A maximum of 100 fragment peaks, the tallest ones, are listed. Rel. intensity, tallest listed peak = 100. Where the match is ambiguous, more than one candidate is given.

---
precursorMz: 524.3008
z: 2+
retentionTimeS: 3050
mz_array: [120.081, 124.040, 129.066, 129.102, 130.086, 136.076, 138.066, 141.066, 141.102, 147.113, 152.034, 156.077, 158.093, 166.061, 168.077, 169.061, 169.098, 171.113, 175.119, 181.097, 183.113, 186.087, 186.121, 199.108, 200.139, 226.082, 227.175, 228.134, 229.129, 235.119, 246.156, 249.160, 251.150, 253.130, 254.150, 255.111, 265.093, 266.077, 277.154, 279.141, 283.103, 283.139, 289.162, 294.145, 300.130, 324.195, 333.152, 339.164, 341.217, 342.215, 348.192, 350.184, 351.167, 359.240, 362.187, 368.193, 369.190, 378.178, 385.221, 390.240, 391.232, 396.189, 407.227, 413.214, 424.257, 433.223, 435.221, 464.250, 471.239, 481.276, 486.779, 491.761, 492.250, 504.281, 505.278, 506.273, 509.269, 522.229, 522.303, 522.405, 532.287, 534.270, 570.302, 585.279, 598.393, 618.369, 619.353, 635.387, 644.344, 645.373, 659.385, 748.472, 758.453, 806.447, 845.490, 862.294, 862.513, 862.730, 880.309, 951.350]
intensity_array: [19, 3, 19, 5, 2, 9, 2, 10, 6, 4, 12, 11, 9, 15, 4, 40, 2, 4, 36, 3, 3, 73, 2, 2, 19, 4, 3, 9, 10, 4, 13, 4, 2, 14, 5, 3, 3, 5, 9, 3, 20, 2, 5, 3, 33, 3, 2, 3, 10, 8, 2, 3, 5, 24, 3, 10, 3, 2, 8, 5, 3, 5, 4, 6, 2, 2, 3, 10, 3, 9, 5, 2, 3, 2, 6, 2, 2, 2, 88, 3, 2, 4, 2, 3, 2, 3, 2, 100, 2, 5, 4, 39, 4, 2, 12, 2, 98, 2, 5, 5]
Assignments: y5 (635.387); y7 (862.513); y4 (522.303); b2 (186.087); b2-NH3 (169.061); y6 (748.472); y1 (175.119); b3 (300.130); y3 (359.240); b3-NH3 (283.103); int(NL-CO) (200.139); y2 (246.156); y7-NH3 (845.490); y2-NH3 (229.129); int(NLL) (341.217); a2 (158.093); Y immonium (136.076); int(LY) (277.154); int(NL) (228.134); y3-NH3 (342.215); a4 (385.221); b4 (413.214); y4-NH3 (505.278); int(LLY) (390.240); b4-NH3 (396.189); int(LY-CO) (249.160); b2-H2O (168.077); int(LL) (227.175); int(YLA) (348.192); int(NLLY) (504.281); b5-NH3 (509.269)
Peptide: GQNLLYLAR (high)
Modified residues: none; Molecular formula: C47H78N14O13; Calculated monoisotopic mass: 1046.5873 Da; Mass error: -0.2 ppm; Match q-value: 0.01; Termini: one end was not made by the enzyme

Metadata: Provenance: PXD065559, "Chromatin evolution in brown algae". The study surveys histone post-translational modifications across brown algae and an outgroup to trace chromatin evolution. Histones from fertile gametophytes of several species were profiled by mass spectrometry to identify modifications, alongside ChIP-seq and RNA-seq. Recorded for this sample: organism: Undaria pinnatifida; medium: Provasoli enriched seawater; extract: acid-extracted histones, in-gel trypsin digest; method: Orbitrap Astral, data-dependent acquisition. The protease used was trypsin. MS/MS fragmentation: HCD.